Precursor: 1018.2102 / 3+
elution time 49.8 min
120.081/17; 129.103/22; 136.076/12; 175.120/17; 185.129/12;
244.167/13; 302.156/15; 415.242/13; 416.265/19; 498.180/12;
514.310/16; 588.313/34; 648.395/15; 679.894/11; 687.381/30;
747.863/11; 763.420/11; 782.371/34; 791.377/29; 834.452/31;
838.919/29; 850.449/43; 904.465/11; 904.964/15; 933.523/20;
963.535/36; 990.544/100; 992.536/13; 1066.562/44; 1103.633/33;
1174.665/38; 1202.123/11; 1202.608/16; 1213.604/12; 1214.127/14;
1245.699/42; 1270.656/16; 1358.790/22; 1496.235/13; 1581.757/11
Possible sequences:
#1 MAVLVLGHMNPDTDSIIAAIGVADLMTKR, 99%
Modifications: none
Monoisotopic mass: 3051.5919 Da
Precursor mass error: +5.5 ppm
Share of listed intensity explained: 65%
Backbone bonds with an ion: 17 of 28
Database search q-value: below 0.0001
Protein's organism: Nitratidesulfovibrio vulgaris
Observed mass: 3051.609 Da
Order taken from the database: M1-V3, G7-N10, P11-D14, L25-K28
Marked peaks:
y9+	990.544
b10+	1066.562
y12+	1245.699
y11+	1174.665
b15-H2O++	782.371
y10+	1103.633
y7+	834.452
b16-H2O++	838.919
b15++	791.377
y13+	1358.790
y8+	933.523
y1+	175.120
b5+	514.310
b3+	302.156
b17++ isotope	904.964
y5+	648.395
b4+	415.242
IA internal	185.129
y23++	1213.604
y6+	763.420
b17++	904.465
y13++	679.894
b14++	747.863
b15+	1581.757
Probably mixed in: AEEISKIIEEQIQSYEQRVEMSETGTVLYVGDGIAR/4 at m/z 1018.52, with y4+ 416.265, y6+ 588.313, y7+ 687.381, y8+ 850.449, y9+ 963.535, b11+ 1270.656

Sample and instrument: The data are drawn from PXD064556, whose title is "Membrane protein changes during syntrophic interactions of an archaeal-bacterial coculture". The study covers Nitratidesulfovibrio vulgaris str. Hildenborough and Methanococcus maripaludis S2. Enzyme used for proteolysis: trypsin. Tandem mass spectra were obtained on Orbitrap Exploris 480 by means of HCD fragmentation.